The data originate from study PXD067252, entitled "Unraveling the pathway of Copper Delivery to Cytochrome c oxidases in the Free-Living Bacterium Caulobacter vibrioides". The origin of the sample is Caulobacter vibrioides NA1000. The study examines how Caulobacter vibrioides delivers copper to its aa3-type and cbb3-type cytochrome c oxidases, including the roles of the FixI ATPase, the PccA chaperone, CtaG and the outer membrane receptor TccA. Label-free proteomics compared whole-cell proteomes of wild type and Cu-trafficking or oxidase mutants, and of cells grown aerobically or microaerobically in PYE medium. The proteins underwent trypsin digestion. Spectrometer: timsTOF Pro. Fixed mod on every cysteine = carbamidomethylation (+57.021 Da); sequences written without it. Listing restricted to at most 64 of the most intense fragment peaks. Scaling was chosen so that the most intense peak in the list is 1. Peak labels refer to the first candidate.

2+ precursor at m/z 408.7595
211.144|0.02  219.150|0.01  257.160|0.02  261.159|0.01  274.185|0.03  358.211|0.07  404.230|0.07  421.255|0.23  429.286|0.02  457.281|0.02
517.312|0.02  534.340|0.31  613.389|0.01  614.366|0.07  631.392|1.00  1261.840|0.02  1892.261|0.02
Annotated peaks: {"int. PL": 211.144, "y2-NH3": 257.160, "int. LF": 261.159, "y2": 274.185, "int. PLF": 358.211, "y3-NH3": 404.230, "y3": 421.255, "int. PLFV": 457.281, "y4-NH3": 517.312, "y4": 534.340, "y5-NH3": 614.366, "y5": 631.392}
Putative IDs:
#1 GKPLFVR 0.99
PTMs: none; Chemical formula: C39H65N11O8; Bonds covered: 4 of 6; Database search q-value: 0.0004; Protein: Ubiquinol-cytochrome c reductase iron-sulfur subunit (CCNA_00505, A0A0H3C5K1); Protein positions: 78-84; Taxon: Caulobacter vibrioides; Precursor neutral mass: 815.504 Da; Order taken from the database: G1-K2, V6-R7